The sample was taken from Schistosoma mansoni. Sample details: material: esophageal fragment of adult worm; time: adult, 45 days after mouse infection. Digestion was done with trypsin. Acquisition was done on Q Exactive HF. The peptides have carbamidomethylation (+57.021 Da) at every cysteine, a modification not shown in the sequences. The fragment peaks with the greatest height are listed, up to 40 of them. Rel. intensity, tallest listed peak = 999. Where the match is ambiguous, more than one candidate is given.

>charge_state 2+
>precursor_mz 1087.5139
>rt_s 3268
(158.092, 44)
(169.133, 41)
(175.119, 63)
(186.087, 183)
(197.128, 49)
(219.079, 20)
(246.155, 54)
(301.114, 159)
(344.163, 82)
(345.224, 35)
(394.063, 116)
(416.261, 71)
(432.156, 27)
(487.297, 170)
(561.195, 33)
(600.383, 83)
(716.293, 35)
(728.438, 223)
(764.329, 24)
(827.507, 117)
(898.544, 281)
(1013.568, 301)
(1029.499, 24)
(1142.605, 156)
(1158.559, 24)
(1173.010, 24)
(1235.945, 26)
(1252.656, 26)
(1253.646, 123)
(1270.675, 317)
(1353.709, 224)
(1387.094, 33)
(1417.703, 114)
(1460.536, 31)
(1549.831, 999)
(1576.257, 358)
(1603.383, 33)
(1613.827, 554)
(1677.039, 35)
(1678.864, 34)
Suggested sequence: NADMEPVM[+15.9949]QEDAVQIAAVAR [0.99]
Monoisotopic mass: 2173.0144 Da | Bonds covered: 17 of 19 | Observed mass: 2173.013 Da
Matched peaks:
- a2+, 158.092
- int PV-CO, 169.133
- y1+, 175.119
- b2+, 186.087
- int PV, 197.128
- y2+, 246.155
- b3+, 301.114
- int PVM[+15.9949], 344.163
- y3+, 345.224
- y4+, 416.261
- b4+, 432.156
- y5+, 487.297
- b5+, 561.195
- y6+, 600.383
- int PVM[+15.9949]QED, 716.293
- y7+, 728.438
- y8+, 827.507
- y9+, 898.544
- y10+, 1013.568
- y11+, 1142.605
- y12-H2O+, 1252.656
- y12-NH3+, 1253.646
- y12+, 1270.675
- y13-CH4SO+, 1353.709
- y13+, 1417.703
- y15-CH4SO+, 1549.831
- y15+, 1613.827
- y16-CH4SO+, 1678.864